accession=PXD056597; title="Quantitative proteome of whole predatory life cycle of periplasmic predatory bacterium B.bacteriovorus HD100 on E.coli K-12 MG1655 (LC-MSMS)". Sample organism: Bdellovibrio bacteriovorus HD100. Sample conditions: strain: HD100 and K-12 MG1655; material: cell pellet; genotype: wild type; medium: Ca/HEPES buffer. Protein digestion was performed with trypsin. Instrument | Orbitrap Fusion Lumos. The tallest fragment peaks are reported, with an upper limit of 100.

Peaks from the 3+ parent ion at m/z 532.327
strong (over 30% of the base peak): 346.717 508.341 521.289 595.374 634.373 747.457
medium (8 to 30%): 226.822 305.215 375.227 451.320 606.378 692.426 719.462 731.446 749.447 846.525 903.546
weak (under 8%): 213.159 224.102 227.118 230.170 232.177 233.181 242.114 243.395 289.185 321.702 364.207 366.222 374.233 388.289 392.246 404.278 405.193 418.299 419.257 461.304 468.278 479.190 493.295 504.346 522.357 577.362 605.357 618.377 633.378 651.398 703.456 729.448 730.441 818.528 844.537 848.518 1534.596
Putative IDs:
1. (tmtpro)-SEILVGPSGK(tmtpro) | confident, 99%
Modified residues: a TMTpro tag on the N-terminus and a TMTpro tag on K10 | Calculated monoisotopic mass: 1593.9587 Da | Share of listed intensity explained: 83% | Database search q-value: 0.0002 | Measured neutral mass: 1593.959 Da
Peak annotations:
mz,ion
451.320,y1
508.341,y2
595.374,y3
692.426,y4
346.717,y4++
749.447,y5
375.227,y5++
848.518,y6
392.246,b1
521.289,b2
634.373,b3
747.457,b4
846.525,b5
903.546,b6
577.362,y3-H2O
289.185,y3-H2O++
366.222,y5-H2O++
729.448,b4-H2O
493.295,a2
606.378,a3
719.462,a4
818.528,a5
213.159,internal LV
224.102,internal GPS-H2O
242.114,internal GPS
305.215,cleaved tag